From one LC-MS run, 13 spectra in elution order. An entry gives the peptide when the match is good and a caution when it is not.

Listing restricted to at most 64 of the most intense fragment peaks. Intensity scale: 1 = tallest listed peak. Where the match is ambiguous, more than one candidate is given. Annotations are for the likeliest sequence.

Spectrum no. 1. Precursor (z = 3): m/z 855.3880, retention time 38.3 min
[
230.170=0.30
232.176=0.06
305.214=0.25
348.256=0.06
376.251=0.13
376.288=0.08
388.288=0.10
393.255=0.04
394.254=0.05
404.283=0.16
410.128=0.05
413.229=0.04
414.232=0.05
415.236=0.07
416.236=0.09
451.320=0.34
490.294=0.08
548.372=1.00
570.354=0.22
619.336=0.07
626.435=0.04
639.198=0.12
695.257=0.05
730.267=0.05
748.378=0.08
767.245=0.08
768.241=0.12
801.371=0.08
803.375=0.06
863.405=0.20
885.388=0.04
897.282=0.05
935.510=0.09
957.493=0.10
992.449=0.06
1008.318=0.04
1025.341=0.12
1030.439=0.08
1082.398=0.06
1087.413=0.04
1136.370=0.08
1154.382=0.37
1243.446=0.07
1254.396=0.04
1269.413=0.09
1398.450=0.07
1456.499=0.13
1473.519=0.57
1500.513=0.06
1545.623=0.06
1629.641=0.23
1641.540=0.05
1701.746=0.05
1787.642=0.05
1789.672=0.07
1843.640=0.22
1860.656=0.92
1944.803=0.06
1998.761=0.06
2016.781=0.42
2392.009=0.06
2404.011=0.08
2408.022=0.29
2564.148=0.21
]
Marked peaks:
451.320 → y1 +K[TMTpro]
548.372 → y2 +P
935.510 → y7
1701.746 → y14
376.251 → b1 +[TMTpro]-A
490.294 → b2 +N
619.336 → b3 +E
748.378 → b4 +E
863.405 → b5 +D
992.449 → b6 +E
1629.641 → b12
2016.781 → b17
1998.761 → b17-H2O
348.256 → a1
2564.148 → precursor
305.214 → tag ion
Top candidate: [TMTpro]-ANEEDEQEEGGDGASGDPK[TMTpro] with a sodium ion in place of a proton (+21.982 Da) (unlocalised) 90%
Taxon: Mus musculus

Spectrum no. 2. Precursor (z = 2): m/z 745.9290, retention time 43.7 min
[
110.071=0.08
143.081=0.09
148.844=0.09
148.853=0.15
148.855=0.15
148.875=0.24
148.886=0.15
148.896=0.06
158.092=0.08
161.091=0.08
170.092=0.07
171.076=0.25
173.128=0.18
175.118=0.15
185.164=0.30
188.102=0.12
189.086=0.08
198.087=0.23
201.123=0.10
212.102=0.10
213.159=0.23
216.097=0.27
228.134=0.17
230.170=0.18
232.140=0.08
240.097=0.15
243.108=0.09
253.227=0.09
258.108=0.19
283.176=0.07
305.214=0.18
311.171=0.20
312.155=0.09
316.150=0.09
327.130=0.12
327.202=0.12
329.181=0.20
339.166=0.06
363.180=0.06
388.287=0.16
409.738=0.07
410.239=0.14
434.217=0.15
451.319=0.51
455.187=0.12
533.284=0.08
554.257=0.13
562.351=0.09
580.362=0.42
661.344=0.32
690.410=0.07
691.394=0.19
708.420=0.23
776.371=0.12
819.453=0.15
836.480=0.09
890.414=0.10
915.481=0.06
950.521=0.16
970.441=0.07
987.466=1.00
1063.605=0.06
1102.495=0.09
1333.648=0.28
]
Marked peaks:
451.319 → y1 +K[TMTpro]
580.362 → y2 +E
708.420 → y3 +Q
836.480 → y4 +Q
950.521 → y5 +N
1063.605 → y6 +L
213.159 → b2 +VL
327.202 → b3 +N
562.351 → y2-H2O
690.410 → y3-H2O
691.394 → y3-NH3
819.453 → y4-NH3
410.239 → b4-H2O
185.164 → a2
311.171 → internal LNT-H2O
329.181 → internal LNT
305.214 → tag ion
Top candidate: VLNTLNQQEK[TMTpro] 99%
Modified residues: a TMTpro tag on K10
Theoretical neutral mass: 1489.8425 Da
Precursor error: +0.6 ppm
Taxon: Mus musculus

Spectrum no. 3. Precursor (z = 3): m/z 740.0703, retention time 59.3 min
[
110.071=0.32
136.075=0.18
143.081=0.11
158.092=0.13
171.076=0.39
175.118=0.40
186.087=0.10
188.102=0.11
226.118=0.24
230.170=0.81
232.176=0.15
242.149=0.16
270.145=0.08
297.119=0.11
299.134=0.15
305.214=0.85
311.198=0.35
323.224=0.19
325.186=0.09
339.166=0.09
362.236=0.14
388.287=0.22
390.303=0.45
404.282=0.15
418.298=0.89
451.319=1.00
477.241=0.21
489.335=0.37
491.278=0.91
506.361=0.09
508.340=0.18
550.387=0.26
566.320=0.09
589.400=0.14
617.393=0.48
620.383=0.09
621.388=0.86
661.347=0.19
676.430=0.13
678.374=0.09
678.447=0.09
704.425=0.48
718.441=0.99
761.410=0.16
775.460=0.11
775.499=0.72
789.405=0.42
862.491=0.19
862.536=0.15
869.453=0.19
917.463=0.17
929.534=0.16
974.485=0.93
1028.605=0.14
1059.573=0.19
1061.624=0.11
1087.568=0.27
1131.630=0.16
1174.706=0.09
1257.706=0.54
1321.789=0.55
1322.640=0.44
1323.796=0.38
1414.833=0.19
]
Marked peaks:
451.319 → y1 +K[TMTpro]
508.340 → y2 +G
621.388 → y3 +P[Oxidation]
311.198 → y3²⁺
718.441 → y4 +P
775.460 → y5 +G
862.491 → y6 +S
1131.630 → y9 +P[Oxidation]GV
566.320 → y9²⁺
362.236 → b1 +[TMTpro]-G
491.278 → b2 +E
661.347 → b4 +P[Oxidation]G
789.405 → b5 +Q
917.463 → b6 +Q
974.485 → b7 +G
1087.568 → b8 +L
761.410 → a5
1059.573 → a8
270.145 → internal P[Oxidation]GV
299.134 → internal P[Oxidation]GQ
305.214 → tag ion
Top candidate: [TMTpro]-GEP[Oxidation]GQQGLP[Oxidation]GVSGPP[Oxidation]GK[TMTpro] 75%

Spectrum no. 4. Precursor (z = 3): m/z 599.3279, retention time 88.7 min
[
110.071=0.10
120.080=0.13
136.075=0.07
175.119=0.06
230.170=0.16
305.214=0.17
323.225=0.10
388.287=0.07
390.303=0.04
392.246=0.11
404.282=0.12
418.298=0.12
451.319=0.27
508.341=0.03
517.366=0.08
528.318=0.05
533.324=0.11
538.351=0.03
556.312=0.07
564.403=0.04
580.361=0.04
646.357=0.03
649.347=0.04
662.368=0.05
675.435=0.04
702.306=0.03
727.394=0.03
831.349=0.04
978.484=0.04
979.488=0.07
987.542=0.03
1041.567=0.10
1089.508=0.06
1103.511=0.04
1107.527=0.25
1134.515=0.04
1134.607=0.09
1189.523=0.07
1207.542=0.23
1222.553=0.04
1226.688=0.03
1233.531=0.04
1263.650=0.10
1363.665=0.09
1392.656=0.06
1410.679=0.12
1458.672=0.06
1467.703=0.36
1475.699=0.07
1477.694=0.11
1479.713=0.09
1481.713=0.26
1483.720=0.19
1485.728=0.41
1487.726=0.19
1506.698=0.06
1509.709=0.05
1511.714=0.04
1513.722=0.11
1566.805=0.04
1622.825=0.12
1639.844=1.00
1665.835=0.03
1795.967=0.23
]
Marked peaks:
451.319 → y1 +K[TMTpro]
538.351 → y2 +S
987.542 → y6
1134.607 → y7 +F
1263.650 → y8 +E
418.298 → b1 +[TMTpro]-L
533.324 → b2 +D
662.368 → b3 +E
390.303 → a1
1795.967 → precursor
120.080 → immonium F
305.214 → tag ion
Top candidate: [TMTpro]-LDEFGEQLSK[TMTpro], carrying a sodium ion in place of a proton (+21.982 Da) at an undetermined site 40%

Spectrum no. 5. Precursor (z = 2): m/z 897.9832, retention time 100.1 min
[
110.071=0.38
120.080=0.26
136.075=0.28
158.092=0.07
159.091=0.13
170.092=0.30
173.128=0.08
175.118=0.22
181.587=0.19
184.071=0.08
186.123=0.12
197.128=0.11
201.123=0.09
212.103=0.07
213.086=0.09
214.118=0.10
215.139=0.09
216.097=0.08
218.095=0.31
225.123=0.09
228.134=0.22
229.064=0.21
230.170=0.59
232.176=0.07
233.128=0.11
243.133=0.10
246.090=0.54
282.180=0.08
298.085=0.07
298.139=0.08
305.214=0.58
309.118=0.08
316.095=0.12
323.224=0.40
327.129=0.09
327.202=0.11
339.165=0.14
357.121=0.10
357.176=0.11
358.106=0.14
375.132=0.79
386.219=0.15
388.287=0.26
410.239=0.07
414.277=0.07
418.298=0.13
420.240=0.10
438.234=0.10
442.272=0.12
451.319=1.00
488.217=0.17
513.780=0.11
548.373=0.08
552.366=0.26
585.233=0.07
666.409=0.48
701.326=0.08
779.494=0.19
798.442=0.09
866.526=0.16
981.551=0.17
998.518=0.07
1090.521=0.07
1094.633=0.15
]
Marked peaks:
451.319 → y1 +K[TMTpro]
552.366 → y2 +T
666.409 → y3 +N
779.494 → y4 +L
866.526 → y5 +S
981.551 → y6 +D
1094.633 → y7 +L
246.090 → b2 +NM
375.132 → b3 +E
488.217 → b4 +L
701.326 → b6 +NV
229.064 → b2-NH3
357.121 → b3-H2O
358.106 → b3-NH3
585.233 → b5-NH3
218.095 → a2
173.128 → internal SL-CO
186.123 → internal NV-CO
201.123 → internal SL
214.118 → internal NV
215.139 → internal EL-CO
216.097 → internal NT
225.123 → internal EL-H2O
228.134 → internal LN
243.133 → internal EL
327.202 → internal LNV
339.165 → internal ELN-H2O
357.176 → internal ELN
305.214 → tag ion
Top candidate: NMELNVLDSLNTK[TMTpro] 99%
Modified residues: a TMTpro tag on K13
Theoretical neutral mass: 1793.9518 Da
Precursor error: +0.0 ppm
Taxon: Mus musculus

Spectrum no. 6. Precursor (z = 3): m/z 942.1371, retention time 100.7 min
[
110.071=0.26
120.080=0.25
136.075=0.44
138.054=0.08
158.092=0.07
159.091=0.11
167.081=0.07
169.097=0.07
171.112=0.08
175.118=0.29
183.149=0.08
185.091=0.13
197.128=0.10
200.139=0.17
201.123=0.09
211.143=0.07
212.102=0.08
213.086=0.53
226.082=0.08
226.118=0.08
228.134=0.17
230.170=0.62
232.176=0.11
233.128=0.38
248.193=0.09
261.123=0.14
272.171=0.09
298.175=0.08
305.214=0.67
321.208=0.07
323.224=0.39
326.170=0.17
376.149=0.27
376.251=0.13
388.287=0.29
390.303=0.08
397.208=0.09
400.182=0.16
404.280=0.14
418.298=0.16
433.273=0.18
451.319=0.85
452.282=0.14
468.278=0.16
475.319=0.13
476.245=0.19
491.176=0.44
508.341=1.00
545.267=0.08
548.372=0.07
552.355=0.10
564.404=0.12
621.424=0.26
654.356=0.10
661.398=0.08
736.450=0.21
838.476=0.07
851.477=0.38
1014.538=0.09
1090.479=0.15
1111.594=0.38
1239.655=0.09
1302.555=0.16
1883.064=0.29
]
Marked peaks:
451.319 → y1 +K[TMTpro]
508.341 → y2 +G
621.424 → y3 +L
736.450 → y4 +D
851.477 → y5 +D
1014.538 → y6 +Y
1111.594 → y7 +P
1239.655 → y9 +GA
228.134 → b2 +NI
400.182 → b4 +GD
1090.479 → b10
1302.555 → b12 +PD
200.139 → a2
226.118 → internal GAP
326.170 → internal PDI
376.149 → internal YPD
397.208 → internal PDIA
491.176 → internal PYDD
136.075 → immonium Y
305.214 → tag ion
Top candidate: NIGDINQDGYPDIAVGAPYDDLGK[TMTpro] 99%
Modified residues: a TMTpro tag on K24
Theoretical neutral mass: 2823.3888 Da
Precursor error: +0.3 ppm
Taxon: Mus musculus

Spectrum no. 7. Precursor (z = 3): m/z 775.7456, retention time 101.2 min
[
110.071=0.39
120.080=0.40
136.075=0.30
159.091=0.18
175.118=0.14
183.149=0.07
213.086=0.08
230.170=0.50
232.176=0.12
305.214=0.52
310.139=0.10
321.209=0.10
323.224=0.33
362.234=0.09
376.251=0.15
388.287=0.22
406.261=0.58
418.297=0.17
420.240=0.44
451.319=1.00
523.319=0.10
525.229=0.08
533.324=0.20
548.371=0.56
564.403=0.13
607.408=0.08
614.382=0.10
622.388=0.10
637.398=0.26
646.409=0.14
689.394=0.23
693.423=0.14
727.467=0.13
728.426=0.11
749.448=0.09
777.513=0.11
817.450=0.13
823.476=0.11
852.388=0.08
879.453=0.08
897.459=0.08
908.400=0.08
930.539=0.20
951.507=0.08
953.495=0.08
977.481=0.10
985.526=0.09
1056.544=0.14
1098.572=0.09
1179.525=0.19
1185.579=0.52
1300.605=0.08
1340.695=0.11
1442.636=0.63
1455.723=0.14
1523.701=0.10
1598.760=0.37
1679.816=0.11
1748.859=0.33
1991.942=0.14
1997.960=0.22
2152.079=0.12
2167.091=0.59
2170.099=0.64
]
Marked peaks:
451.319 → y1 +K[TMTpro]
614.382 → y2 +Y
727.467 → y3 +I
951.507 → y5 +SD[Cation:Na]
1098.572 → y6 +F
1340.695 → y8 +EL
1455.723 → y9 +D
1679.816 → y11 +SH
953.495 → y13²⁺ +LI
420.240 → b1 +[TMTpro]-D
533.324 → b2 +L
646.409 → b3 +I
985.526 → b6 +SHD
1598.760 → b11
110.071 → immonium H
120.080 → immonium F
136.075 → immonium Y
305.214 → tag ion
Top candidate: [TMTpro]-DLISHDELFSDIYK[TMTpro] with a sodium ion in place of a proton (+21.982 Da); the site is not settled 90%
Taxon: Mus musculus

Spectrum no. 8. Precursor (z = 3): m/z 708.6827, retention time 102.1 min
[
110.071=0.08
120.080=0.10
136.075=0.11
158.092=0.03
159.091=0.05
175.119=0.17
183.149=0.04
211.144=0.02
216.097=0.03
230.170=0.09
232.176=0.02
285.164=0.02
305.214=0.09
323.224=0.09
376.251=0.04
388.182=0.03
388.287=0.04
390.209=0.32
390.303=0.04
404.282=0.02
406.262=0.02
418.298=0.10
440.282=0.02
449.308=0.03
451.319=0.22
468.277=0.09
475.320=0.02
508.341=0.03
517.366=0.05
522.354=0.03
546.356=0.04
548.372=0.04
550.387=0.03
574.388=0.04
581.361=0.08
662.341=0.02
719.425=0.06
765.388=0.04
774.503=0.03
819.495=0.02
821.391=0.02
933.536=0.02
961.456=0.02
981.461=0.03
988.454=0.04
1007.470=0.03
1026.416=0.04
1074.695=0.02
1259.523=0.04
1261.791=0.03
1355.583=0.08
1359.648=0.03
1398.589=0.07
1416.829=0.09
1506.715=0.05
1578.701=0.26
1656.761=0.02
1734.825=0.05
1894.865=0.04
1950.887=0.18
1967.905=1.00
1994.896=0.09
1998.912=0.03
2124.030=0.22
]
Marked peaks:
175.119 → y1 +R
390.209 → y3 +SQ
765.388 → y6 +FID
981.461 → y8 +SE
1656.761 → y13
468.277 → b1 +[TMTpro]-Y
581.361 → b2 +I
1359.648 → b8
1506.715 → b9 +F
1734.825 → b11 +ID
158.092 → y1-NH3
285.164 → y2-H2O
1398.589 → y11-NH3
440.282 → a1
2124.030 → precursor
120.080 → immonium F
136.075 → immonium Y
159.091 → immonium W
305.214 → tag ion
Top candidate: [TMTpro]-YIQPWESEFIDSQR with a sodium ion in place of a proton (+21.982 Da) (unlocalised) 90%
Taxon: Mus musculus

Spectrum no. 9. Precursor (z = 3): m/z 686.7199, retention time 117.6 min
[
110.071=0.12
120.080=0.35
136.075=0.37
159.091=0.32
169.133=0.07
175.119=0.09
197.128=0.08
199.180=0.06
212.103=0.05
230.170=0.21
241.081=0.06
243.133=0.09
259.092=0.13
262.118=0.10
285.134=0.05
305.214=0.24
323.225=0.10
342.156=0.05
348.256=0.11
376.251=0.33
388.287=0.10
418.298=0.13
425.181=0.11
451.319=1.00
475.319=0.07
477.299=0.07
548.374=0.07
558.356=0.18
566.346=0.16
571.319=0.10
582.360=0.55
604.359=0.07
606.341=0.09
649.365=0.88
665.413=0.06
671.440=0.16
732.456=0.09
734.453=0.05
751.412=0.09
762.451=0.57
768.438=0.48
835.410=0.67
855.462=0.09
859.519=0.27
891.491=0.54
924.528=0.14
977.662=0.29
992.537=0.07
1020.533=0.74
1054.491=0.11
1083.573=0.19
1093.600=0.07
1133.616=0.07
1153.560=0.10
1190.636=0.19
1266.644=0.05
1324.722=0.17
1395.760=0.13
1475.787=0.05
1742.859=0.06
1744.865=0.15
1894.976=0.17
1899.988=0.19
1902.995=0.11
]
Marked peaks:
451.319 → y1 +K[TMTpro]
582.360 → y2 +M
768.438 → y3 +W
924.528 → y5 +GV
376.251 → b1 +[TMTpro]-A
649.365 → b3 +IC[Carbamidomethyl]
762.451 → b4 +I
891.491 → b5 +E
1020.533 → b6 +E
1133.616 → b7 +I
1190.636 → b8 +G
1475.787 → b10 +VW
751.412 → y3-NH3
348.256 → a1
734.453 → a4
992.537 → a6
241.081 → internal EE-H2O
243.133 → internal IE
259.092 → internal EE
159.091 → immonium W
305.214 → tag ion
Top candidate: [TMTpro]-AIC[Carbamidomethyl]IEEIGVWMK[TMTpro] picked at isotope +1 99%
Modified residues: a TMTpro tag on the N-terminus, carbamidomethylation on C3 and a TMTpro tag on K12
Theoretical neutral mass: 2056.1346 Da
Taxon: Mus musculus

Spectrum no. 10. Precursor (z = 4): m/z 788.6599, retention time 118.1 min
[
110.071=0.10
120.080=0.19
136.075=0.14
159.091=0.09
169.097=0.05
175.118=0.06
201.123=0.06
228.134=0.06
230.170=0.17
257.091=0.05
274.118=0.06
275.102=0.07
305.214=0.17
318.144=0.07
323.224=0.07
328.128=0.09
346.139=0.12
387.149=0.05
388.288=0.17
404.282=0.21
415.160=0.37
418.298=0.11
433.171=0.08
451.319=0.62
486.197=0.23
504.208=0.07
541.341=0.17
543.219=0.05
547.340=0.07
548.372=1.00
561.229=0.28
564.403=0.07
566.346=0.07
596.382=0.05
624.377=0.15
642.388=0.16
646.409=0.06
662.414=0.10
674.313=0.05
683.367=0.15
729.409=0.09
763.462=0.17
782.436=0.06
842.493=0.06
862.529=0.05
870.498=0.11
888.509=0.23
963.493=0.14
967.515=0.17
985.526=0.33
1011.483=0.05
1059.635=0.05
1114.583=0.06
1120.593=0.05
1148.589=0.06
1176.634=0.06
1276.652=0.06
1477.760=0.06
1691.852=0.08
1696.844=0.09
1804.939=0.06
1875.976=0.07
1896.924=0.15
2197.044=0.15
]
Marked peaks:
451.319 → y1 +K[TMTpro]
566.346 → y2 +D
729.409 → y3 +Y
842.493 → y4 +L
1691.852 → y11
1804.939 → y12 +I
1875.976 → y13 +A
404.282 → b1 +[TMTpro]-V
541.341 → b2 +H
642.388 → b3 +T
870.498 → b5 +VE
985.526 → b6 +D
1148.589 → b7 +Y
1276.652 → b8 +Q
1696.844 → b12
1896.924 → b14 +AE
2197.044 → b16 +WN
624.377 → b3-H2O
967.515 → b6-H2O
1120.593 → a7
110.071 → immonium H
136.075 → immonium Y
159.091 → immonium W
305.214 → tag ion
Top candidate: [TMTpro]-VHTVEDYQAIVDAEWNILYDK[TMTpro] with a sodium ion in place of a proton (+21.982 Da); the site is not settled 90%
Taxon: Mus musculus

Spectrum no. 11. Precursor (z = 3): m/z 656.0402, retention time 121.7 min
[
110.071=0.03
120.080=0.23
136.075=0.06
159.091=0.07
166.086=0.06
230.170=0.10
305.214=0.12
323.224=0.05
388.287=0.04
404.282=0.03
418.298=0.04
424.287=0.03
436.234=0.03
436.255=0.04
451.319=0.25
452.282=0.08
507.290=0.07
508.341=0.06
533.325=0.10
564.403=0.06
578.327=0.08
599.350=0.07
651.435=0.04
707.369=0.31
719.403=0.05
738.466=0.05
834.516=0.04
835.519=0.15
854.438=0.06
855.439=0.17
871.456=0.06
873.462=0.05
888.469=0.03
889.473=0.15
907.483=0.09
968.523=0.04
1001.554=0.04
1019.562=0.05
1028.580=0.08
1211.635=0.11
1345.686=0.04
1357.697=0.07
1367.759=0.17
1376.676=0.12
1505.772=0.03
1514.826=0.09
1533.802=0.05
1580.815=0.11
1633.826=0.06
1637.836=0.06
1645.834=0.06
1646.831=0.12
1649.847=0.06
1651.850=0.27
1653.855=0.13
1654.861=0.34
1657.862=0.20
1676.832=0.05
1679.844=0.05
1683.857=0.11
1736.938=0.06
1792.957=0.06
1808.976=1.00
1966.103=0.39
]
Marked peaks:
451.319 → y1 +K[TMTpro]
508.341 → y2 +G
1367.759 → y9
1514.826 → y10 +F
452.282 → b1 +[TMTpro]-F
599.350 → b2 +F
1345.686 → b8
424.287 → a1
1966.103 → precursor
120.080 → immonium F
159.091 → immonium W
305.214 → tag ion
Top candidate: [TMTpro]-FFPLEAWQIGK[TMTpro] with a sodium ion in place of a proton (+21.982 Da) (unlocalised) 40%

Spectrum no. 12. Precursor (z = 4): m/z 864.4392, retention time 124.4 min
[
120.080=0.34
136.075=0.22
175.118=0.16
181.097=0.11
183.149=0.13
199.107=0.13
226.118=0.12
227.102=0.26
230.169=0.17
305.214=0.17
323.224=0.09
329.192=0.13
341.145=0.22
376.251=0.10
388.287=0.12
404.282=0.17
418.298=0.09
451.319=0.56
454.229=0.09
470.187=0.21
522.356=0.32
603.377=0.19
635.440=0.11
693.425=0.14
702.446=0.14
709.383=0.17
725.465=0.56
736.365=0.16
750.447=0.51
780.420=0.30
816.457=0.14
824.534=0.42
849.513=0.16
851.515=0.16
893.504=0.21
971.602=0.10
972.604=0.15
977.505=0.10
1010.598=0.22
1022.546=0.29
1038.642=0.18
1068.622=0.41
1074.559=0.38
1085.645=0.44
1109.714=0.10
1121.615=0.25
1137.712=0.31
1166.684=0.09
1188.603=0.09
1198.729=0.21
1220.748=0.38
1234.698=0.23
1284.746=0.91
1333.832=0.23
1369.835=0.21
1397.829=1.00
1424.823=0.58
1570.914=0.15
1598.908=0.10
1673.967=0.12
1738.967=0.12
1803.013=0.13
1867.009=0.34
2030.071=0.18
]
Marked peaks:
451.319 → y1 +K[TMTpro]
709.383 → b3 +[TMTpro]-FQE
780.420 → b4 +A
1022.546 → b6 +EL
1234.698 → b8 +LV
120.080 → immonium F
136.075 → immonium Y
305.214 → tag ion
Top candidate: [TMTpro]-FQEAELLVDSSLEYYSFYDDRQK[TMTpro] picked at isotope +1 50%; alternatively [TMTpro]-EAFLGAEVLPFIC[Carbamidomethyl]SAEQSASEPERQQTR 15%
More than one peptide fits the precursor and some of the fragments.

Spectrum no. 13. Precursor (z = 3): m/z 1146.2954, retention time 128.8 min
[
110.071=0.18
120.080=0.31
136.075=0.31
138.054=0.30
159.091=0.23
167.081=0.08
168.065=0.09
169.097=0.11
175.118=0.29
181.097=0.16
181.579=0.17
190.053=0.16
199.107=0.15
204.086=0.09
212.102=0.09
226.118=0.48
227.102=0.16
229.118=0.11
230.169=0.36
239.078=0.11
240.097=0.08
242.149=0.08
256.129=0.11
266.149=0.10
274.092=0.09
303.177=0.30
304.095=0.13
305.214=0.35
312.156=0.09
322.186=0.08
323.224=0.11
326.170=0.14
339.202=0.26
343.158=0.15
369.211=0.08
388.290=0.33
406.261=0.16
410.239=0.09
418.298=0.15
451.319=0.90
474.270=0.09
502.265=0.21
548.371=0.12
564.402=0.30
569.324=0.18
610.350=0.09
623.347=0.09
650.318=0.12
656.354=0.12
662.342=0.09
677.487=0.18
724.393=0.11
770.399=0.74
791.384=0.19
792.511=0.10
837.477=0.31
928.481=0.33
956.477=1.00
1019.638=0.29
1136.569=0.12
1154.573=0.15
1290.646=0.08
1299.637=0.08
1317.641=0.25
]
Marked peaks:
451.319 → y1 +K[TMTpro]
564.402 → y2 +I
677.487 → y3 +I
792.511 → y4 +D
1019.638 → y7 +GGL
406.261 → b1 +[TMTpro]-T
569.324 → b2 +Y
656.354 → b3 +S
770.399 → b4 +N
956.477 → b5 +W
1154.573 → b7 +PT
1317.641 → b8 +Y
1136.569 → b7-H2O
1299.637 → b8-H2O
928.481 → a5
339.202 → internal PQL
343.158 → internal GGLD
502.265 → internal YPQL
136.075 → immonium Y
159.091 → immonium W
305.214 → tag ion
Top candidate: [TMTpro]-TYSNWPTYPQLYVSGELIGGLDIIK[TMTpro] picked at isotope +1 99%
Modified residues: a TMTpro tag on the N-terminus and a TMTpro tag on K25
Theoretical neutral mass: 3434.8623 Da
Taxon: Mus musculus

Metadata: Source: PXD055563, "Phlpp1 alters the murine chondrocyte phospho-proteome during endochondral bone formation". Sample source (organism): Mus musculus. Experimental condition: material: chondrocytes; extract: total protein (unenriched); fraction: 01. Peptides were generated by digestion with trypsin. The instrument in this experiment was Orbitrap Fusion Lumos.